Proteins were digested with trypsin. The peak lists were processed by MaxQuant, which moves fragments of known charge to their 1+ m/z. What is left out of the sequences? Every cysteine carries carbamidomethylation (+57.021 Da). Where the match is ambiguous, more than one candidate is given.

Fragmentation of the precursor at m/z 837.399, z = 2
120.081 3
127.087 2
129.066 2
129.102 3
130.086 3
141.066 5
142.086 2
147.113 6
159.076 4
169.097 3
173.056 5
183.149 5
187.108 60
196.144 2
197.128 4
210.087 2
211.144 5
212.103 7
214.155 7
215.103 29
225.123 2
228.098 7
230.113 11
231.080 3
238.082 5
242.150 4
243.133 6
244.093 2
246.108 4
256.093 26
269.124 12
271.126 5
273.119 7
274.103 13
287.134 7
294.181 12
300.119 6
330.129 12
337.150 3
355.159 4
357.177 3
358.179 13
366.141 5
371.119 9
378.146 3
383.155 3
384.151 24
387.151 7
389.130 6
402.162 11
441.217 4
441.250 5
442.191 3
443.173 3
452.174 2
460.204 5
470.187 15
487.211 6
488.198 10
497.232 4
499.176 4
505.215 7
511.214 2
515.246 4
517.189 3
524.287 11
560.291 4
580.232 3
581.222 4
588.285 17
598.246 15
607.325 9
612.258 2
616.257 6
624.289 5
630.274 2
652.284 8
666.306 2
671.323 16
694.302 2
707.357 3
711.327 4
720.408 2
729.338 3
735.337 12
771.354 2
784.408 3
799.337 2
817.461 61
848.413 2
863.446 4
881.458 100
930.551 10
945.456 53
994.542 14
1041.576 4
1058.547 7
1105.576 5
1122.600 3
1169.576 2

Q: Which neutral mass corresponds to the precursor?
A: Evaluating 2 × (m/z − 1.00728) gives 1672.783 Da.

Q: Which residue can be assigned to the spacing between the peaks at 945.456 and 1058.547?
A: The residue mass of leucine or isoleucine (L/I) is 113.084, which matches the gap of 113.091.

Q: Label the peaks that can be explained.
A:
147.113  y1 +K
294.181  y2 +F
441.250  y3 +F
588.285  y4 +M[Oxidation]
945.456  y7 +PIM[Oxidation]
1058.547  y8 +I
215.103  b2 +DV
330.129  b3 +D
387.151  b4 +G
488.198  b5 +T
616.257  b6 +Q
729.338  b7 +I
129.102  y1-H2O
130.086  y1-NH3
524.287  y4-CH4SO
671.323  y5-CH4SO
784.408  y6-CH4SO
881.458  y7-CH4SO
994.542  y8-CH4SO
1122.600  y9-CH4SO
1169.576  y9-NH3
470.187  b5-H2O
598.246  b6-H2O
711.327  b7-H2O
187.108  a2
460.204  a5
256.093  DGT-H2O internal
269.124  GTQ-H2O internal
274.103  DGT internal
287.134  GTQ internal
358.179  PIM[Oxidation] internal
402.162  DGTQ internal
505.215  PIM[Oxidation]M[Oxidation] internal
652.284  PIM[Oxidation]M[Oxidation]F internal
120.081  Imm-F

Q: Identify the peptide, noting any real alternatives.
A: DVDGTQIPIM[Oxidation]M[Oxidation]FFK
Assignment confidence: secure
Close rivals: none in contention

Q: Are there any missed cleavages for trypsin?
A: None present.

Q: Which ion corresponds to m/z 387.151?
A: What appears at m/z 387.151 is b4, namely the first 4 residues (DVDG), charge 1+.

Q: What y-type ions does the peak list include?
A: y1, y2, y3, y4, y7 and y8.